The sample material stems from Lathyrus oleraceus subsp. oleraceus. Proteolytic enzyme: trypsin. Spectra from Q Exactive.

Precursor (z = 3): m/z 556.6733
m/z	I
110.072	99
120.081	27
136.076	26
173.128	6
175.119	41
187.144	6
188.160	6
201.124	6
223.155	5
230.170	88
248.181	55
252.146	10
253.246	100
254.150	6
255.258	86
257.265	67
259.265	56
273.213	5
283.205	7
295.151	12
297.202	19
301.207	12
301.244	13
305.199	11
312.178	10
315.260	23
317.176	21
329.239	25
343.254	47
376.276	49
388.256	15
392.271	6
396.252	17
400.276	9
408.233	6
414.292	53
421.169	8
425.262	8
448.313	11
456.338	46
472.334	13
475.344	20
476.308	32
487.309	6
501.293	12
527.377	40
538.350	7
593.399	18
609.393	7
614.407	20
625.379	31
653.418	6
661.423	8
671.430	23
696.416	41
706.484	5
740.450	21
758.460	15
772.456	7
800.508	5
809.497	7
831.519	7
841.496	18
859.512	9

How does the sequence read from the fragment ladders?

A neutral mass of 1666.998 Da follows from the precursor at m/z 556.6733 with charge 3+.

y series (read from the C-terminus; start 19.018, water plus a proton):
y1 175.119: +156.101 = R
y2 312.178: +137.059 = H
y3 425.262: +113.084 = L/I
y4 538.350: +113.088 = L/I
y5 625.379: +87.029 = S
y6 696.416: +71.037 = A
y7 809.497: +113.081 = L/I
What remains between the final y ion and the whole peptide (MH+)? 858.51 = a gap, not read here

b series, read from the N-terminus, starting from a proton (1.007):
b1 343.254: +342.247 = L/I with the terminal +229.16
b2 414.292: +71.038 = A
b3 527.377: +113.085 = L/I
b4 614.407: +87.030 = S
b5 671.430: +57.023 = G
b6 758.460: +87.030 = S
b7 859.512: +101.052 = T

So the match is [TMT6plex]-IAISGSTLASLIHR, and its mass works out to 1666.993 Da. The masses do not tell L from I, so that choice is not read from the ladders.

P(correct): 0.99
Explained peaks: 175.12 y1 +R; 312.18 y2 +H; 425.26 y3 +I; 538.35 y4 +L; 625.38 y5 +S; 696.42 y6 +A; 809.50 y7 +L; 343.25 b1 +[TMT6plex]-I; 414.29 b2 +A; 527.38 b3 +I; 614.41 b4 +S; 671.43 b5 +G; 758.46 b6 +S; 859.51 b7 +T; 295.15 y2-17; 408.23 y3-17; 396.25 y7-18^2; 653.42 b5-18; 740.45 b6-18; 841.50 b7-18; 315.26 a1; 831.52 a7; 110.07 imm. H; 230.17 intact tag